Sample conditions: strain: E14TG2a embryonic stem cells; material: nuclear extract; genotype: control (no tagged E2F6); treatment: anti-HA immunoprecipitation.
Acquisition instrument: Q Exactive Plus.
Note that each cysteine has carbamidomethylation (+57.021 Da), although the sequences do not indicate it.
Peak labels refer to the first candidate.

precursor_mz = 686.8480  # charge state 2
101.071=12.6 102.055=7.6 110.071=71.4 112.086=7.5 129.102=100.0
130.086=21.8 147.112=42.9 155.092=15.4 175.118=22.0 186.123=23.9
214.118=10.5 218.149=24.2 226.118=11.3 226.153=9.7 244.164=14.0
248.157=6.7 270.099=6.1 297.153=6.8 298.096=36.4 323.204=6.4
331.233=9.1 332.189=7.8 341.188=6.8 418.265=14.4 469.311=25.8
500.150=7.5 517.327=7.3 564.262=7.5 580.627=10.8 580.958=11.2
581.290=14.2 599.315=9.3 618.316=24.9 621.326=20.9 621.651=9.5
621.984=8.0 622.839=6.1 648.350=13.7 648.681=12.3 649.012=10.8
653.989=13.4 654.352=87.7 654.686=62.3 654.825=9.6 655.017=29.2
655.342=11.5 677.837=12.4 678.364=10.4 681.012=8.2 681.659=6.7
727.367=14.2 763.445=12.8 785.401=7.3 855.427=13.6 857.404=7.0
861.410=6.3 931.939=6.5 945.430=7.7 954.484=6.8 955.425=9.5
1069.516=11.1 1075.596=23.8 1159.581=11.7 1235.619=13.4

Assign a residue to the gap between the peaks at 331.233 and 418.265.
It works out to 87.032, which fits serine (S) (residue mass 87.032).

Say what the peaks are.
y1+ +K	147.112
y2+ +A	218.149
y3+ +L	331.233
y4+ +S	418.265
y5+ +V	517.327
y10+	1075.596
y11+ +C	1235.619
y11++	618.316
b2+ +HC	298.096
b4+ +SD	500.150
b8+	955.425
y1-H2O+	129.102
y1-NH3+	130.086
a2+	270.099
prec-H2O++	677.837
E immonium	102.055
H immonium	110.071

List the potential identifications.
HCSDKEVVSLAK (0.99)

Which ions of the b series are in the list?
b2, b4 and b8.